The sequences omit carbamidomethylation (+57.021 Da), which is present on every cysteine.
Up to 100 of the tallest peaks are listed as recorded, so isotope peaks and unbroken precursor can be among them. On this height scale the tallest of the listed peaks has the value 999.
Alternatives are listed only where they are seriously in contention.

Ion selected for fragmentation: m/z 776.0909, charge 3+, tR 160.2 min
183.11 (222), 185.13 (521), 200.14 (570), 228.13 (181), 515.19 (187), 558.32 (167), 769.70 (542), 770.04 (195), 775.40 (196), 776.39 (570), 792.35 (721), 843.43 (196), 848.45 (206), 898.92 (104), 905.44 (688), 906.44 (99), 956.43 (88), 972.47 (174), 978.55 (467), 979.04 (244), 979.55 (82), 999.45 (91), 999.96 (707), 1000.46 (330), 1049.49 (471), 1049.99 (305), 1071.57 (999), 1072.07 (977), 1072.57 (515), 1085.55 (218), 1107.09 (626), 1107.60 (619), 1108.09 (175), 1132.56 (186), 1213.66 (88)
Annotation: 558.32: y6, 843.43: y9, 972.47: y10, 1085.55: y11, 1213.66: y12, 978.55: y19++, 1071.57: y21++, 1107.09: y22++, 185.13: b2, 979.04: y19++ M+1, 1072.07: y21++ M+1, 1072.57: y21++ M+2, 1107.60: y22++ M+1
Leading candidate: IAGETSNTLLLKLEGNNPAGSVK
Confidence: 45%
Runners-up: LAGETSNTLLLKLEGNNPAGSVK (confidence 45%)
The I/L forms fit the peaks equally well.
Precursor neutral mass: 2325.251 Da

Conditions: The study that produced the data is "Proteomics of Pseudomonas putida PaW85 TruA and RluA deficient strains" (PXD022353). Source species: Pseudomonas putida KT2440. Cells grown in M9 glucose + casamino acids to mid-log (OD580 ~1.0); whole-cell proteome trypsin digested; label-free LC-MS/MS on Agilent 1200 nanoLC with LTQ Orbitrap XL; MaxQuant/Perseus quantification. Conditions of this sample: strain: PaW85 (KT2440 isogenic); material: whole cells; genotype: rluA deletion; medium: M9 glucose + casamino acids; time: mid-log phase. The digesting enzyme was trypsin. MS/MS acquired on LTQ Orbitrap XL.